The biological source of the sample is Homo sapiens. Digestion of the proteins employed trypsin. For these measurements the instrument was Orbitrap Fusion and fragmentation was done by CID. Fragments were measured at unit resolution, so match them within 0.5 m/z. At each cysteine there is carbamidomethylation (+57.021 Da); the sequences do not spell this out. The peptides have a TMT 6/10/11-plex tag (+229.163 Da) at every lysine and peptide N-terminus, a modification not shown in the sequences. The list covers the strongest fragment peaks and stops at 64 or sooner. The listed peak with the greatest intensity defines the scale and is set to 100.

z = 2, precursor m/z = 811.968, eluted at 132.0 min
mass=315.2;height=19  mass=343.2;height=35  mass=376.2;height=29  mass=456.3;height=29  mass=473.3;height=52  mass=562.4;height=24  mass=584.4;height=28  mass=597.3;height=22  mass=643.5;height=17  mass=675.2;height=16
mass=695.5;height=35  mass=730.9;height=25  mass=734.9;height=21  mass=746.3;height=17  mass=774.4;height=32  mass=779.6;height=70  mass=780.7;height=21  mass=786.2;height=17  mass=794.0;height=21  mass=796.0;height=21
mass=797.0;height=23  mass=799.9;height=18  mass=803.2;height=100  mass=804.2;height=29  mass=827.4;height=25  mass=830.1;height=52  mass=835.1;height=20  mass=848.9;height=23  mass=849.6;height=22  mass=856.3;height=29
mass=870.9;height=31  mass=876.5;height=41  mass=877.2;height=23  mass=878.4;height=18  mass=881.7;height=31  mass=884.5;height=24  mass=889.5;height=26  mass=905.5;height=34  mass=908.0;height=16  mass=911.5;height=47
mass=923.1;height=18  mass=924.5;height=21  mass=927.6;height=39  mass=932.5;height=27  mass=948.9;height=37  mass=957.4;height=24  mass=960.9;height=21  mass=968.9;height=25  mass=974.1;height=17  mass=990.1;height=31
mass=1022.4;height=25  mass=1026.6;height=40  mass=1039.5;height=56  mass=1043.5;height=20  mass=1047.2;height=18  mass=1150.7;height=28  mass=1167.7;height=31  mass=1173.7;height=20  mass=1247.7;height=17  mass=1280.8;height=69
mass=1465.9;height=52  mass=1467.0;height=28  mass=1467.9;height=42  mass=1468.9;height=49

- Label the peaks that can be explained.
  315.2 a1, 343.2 b1, 456.3 b2, 584.4 b3, 597.3 y4, 695.5 b4-NH3, 803.2 parent-H2O²⁺, 856.3 b6, 911.5 y8, 927.6 b7, 1026.6 b8, 1039.5 y9, 1150.7 y10-NH3, 1167.7 y10, 1173.7 b9, 1280.8 y11

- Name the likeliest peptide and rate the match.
  LLQQGSAVFQFR (0.99)

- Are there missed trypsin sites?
  Missed cleavages: none.

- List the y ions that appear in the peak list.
  y4, y8, y9, y10 and y11.

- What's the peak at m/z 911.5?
  m/z: 911.5 | Ion: y8 | Description: the last 8 residues (GSAVFQFR), charge 1+